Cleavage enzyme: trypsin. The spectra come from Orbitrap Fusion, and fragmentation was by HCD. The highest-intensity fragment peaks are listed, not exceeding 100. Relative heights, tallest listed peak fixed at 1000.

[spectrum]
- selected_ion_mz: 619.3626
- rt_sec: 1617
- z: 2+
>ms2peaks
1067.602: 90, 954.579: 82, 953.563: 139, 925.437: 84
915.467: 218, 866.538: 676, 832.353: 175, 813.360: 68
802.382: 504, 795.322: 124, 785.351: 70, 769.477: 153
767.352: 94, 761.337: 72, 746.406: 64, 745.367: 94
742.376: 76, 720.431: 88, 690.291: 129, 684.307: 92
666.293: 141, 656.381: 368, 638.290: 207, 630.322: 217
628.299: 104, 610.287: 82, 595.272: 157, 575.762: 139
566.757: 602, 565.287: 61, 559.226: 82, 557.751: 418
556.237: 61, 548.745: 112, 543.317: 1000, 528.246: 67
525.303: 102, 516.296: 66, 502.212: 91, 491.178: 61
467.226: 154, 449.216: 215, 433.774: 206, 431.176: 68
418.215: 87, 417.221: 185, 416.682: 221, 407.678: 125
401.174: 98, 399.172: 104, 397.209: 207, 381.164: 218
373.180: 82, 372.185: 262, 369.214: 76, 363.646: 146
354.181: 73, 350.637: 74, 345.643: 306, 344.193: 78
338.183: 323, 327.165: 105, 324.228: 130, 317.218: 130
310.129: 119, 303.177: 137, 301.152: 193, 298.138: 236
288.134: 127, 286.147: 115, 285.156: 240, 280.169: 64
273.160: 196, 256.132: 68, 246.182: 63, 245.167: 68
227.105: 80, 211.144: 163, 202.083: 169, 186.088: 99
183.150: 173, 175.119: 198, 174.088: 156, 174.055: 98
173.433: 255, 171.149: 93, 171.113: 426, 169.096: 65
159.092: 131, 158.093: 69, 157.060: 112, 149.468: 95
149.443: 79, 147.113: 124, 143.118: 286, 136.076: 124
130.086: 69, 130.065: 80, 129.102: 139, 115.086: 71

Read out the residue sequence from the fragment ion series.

The neutral mass of the precursor (m/z 619.3626, 2+) is 1236.711 Da.

y ions, from the C-terminus, starting at water plus a proton (19.018):
y1 147.113: +128.095 = K
y2 246.182: +99.069 = V
y3 317.218: +71.036 = A
y5 543.317: +226.099 = a gap that could be E + P
y7 769.477: +226.160 = a gap consistent with L/I + L/I
y8 866.538: +97.061 = P
y9 953.563: +87.025 = S
y10 1067.602: +114.039 = N
Delta (MH+ - last y): 170.12 = a gap that could be A + V, or G + L/I

Beginning at a proton (1.007), read the b ions from the N-terminus:
b2 171.113: +170.106 = a gap that could be A + V, or G + L/I
b3 285.156: +114.043 = N
b4 372.185: +87.029 = S

From these steps alone: (170.106 Da)NSP(226.160 Da)(226.099 Da)AVK.

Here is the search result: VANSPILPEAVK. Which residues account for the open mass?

170.106 = VA (calculated 170.106)
226.160 = IL (calculated 226.168)
226.099 = PE (calculated 226.095)
Total: 1236.708 Da calculated, 1236.711 Da from the precursor.

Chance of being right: 0.99
Peak annotations: y(5)+ at 543.317 | y(8)+ at 866.538 | b(2)+ at 171.113 | a(2)+ at 143.118 | b(4)+ at 372.185 | b(3)+ at 285.156 | internal PEA at 298.138 | internal PEAV at 397.209 | y(8)++ at 433.774 | y(7)+ at 769.477 | y(1)-H2O+ at 129.102 | y(9)+ at 953.563 | y(3)+ at 317.218 | internal PIL at 324.228 | y(1)+ at 147.113 | y(5)-H2O+ at 525.303 | y(10)+ at 1067.602 | a(4)+ at 344.193 | b(4)-H2O+ at 354.181 | y(1)-NH3+ at 130.086 | y(2)+ at 246.182 | b(6)-NH3+ at 565.287